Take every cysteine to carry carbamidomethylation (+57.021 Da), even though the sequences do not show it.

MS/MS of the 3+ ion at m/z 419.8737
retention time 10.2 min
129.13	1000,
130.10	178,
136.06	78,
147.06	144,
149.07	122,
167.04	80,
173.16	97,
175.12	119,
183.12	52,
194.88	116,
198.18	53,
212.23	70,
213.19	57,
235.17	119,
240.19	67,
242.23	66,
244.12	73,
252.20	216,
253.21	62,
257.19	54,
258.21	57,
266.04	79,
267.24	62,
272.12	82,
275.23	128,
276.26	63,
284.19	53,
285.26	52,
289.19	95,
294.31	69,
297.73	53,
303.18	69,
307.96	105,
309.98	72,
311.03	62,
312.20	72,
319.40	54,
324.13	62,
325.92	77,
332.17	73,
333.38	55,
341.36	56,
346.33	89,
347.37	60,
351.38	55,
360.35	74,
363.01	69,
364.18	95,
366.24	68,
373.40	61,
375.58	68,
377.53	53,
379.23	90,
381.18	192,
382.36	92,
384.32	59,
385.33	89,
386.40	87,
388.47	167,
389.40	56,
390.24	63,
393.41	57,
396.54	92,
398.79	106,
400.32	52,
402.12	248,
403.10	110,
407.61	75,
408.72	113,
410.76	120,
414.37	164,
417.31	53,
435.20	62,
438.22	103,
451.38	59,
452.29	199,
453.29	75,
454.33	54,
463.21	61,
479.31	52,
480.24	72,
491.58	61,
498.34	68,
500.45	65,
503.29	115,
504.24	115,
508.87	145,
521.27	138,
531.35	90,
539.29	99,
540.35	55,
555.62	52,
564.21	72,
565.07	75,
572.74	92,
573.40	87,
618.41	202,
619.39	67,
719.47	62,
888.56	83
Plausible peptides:
* NHEASTDDLKK (99%)
Modifications: none; Chemical formula: C51H84N16O21; Theoretical neutral mass: 1256.5997 Da; Intensity explained: 34%; Bond coverage: 10 of 10; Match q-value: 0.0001
Ions assigned:
m/z 129.13: y1-H2O+
m/z 252.20: b2+
m/z 618.41: y5+
m/z 452.29: b4+
m/z 381.18: b3+
m/z 388.47: y3+
m/z 147.06: y1+
m/z 521.27: b5-H2O+
m/z 275.23: y2+
m/z 194.88: y3++
m/z 504.24: y9++
m/z 503.29: y4+
m/z 539.29: b5+
m/z 364.18: b3-NH3+
m/z 572.74: y10++
m/z 453.29: b4+ 13C
m/z 619.39: y5+ 13C
m/z 719.47: y6+
m/z 389.40: y3+ 13C

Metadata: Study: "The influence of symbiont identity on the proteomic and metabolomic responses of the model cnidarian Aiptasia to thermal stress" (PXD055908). This sample is of Exaiptasia diaphana origin. The sample: material: host tissue fraction (symbionts removed). The proteins were cleaved with trypsin. Instrument and fragmentation method: Orbitrap Fusion Lumos, HCD. Low-resolution MS/MS; allow 0.5 m/z on fragment masses.